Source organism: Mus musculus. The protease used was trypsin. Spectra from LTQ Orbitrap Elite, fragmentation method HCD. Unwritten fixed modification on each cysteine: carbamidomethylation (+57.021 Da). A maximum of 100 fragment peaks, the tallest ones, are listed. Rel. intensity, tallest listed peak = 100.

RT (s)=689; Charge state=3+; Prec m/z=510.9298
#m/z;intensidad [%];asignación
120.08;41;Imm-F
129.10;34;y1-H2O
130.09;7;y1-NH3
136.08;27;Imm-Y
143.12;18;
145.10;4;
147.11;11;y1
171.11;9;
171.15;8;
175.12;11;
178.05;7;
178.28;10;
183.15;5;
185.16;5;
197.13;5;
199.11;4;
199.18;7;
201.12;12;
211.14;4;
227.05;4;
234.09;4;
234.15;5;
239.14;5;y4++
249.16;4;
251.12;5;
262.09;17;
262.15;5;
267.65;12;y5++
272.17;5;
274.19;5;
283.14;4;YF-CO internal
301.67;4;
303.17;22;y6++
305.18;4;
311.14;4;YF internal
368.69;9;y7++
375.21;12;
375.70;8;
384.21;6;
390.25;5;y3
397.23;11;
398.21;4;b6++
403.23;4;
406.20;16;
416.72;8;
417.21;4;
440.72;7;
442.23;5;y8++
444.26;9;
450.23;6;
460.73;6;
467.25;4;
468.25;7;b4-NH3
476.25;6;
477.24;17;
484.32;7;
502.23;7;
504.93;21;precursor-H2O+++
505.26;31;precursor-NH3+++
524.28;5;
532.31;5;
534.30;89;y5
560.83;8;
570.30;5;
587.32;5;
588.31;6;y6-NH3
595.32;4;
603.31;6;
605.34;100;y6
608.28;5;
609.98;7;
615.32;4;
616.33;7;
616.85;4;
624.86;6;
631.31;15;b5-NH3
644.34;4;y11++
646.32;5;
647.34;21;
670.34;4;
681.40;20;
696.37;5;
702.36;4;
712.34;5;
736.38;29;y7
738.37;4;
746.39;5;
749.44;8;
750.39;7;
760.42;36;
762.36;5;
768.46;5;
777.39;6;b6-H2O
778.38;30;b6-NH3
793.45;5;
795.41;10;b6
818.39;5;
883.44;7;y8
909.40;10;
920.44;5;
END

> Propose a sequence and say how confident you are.
QDKIYFMAGSSRK (secure)

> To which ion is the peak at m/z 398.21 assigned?
m/z 398.21 represents b6++, namely the first 6 residues (QDKIYF), charge 2+.

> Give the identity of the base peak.
At m/z 605.34 the ion is y6, which denotes the last 6 residues (AGSSRK), charge 1+.